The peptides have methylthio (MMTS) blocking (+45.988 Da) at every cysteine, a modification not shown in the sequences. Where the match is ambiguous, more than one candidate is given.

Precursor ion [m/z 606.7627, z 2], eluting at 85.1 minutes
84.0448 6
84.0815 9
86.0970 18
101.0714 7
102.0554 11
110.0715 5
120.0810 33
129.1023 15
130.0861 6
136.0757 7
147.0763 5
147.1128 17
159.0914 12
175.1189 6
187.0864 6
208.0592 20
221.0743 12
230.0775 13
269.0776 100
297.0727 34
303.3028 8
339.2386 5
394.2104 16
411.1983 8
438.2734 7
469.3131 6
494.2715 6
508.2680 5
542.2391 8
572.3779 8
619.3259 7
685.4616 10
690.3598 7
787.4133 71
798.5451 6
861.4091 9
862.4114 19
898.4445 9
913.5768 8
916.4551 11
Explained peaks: 147.1128 = y1 +K | 619.3259 = y5 | 690.3598 = y6 +A | 787.4133 = y7 +P | 394.2104 = y7++ | 916.4551 = y8 +E | 297.0727 = b2 +CF | 129.1023 = y1-H2O | 130.0861 = y1-NH3 | 898.4445 = y8-H2O | 269.0776 = a2 | 411.1983 = PANQ internal | 542.2391 = PANQM internal | 84.0448 = Imm-E-H2O | 84.0815 = Imm-K-NH3 | 101.0714 = Imm-Q | 102.0554 = Imm-E | 120.0810 = Imm-F
Ranking:
#1 CFEPANQMVK | confident, 99%
Modifications: only the fixed ones | Monoisotopic mass: 1211.5137 Da | Mass error: -2.4 ppm | Matched intensity: 65% | Bonds covered: 5 of 9 | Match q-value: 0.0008 | Neutral mass: 1211.511 Da | Cleavage: one end was not made by the enzyme | Residues whose order the peaks leave open: C1-F2, N6-V9

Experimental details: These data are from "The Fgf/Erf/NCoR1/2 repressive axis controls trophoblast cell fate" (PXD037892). Species: Mus musculus. Experimental condition: strain: TSGFP trophoblast stem cell line; material: trophoblast stem cells; genotype: Tbl1x-3xFlag overexpression; treatment: PD0325901; dose: 3 µM; extract: anti-FLAG co-immunoprecipitation of nuclear extract, on-bead digest; method: Q Exactive HF. The proteins had been digested by trypsin. The method of fragmentation was HCD.